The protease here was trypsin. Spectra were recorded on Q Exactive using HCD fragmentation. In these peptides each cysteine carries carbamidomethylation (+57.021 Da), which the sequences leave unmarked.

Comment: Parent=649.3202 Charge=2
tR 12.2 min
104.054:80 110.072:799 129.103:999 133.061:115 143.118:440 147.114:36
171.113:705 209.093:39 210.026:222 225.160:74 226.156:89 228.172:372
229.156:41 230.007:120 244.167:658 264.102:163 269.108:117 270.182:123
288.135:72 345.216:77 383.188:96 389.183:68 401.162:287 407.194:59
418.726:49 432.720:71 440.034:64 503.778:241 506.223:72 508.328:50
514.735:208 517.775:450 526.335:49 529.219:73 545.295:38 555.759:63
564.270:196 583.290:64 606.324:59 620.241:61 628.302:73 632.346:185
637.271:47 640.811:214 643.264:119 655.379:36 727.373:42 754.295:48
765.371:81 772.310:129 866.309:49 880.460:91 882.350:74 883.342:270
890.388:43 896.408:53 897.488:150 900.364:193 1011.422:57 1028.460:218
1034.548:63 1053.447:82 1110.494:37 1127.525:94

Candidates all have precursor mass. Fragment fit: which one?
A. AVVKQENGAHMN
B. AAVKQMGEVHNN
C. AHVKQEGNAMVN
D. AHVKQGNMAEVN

Candidate A. The b and y ions that match come to 19 for A, 2 for B, 3 for C and 2 for D.

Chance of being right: 99%
Fragment matches: 104.054 Imm-M, 110.072 Imm-H, 133.061 y1, 143.118 a2, 171.113 b2, 228.172 internal VK, 264.102 y2, 269.108 internal HM, 270.182 b3, 401.162 y3, 506.223 y9-NH3²⁺, 508.328 b5-H2O, 514.735 y9²⁺, 517.775 b10²⁺, 526.335 b5, 529.219 y5, 555.759 y10-NH3²⁺, 564.270 y10²⁺, 583.290 b11²⁺, 640.811 parent-NH3²⁺, 643.264 y6, 655.379 b6, 754.295 y7-H2O, 772.310 y7, 880.460 b9-NH3, 882.350 y8-H2O, 883.342 y8-NH3, 897.488 b9, 900.364 y8, 1028.460 y9, 1034.548 b10, 1110.494 y10-NH3, 1127.525 y10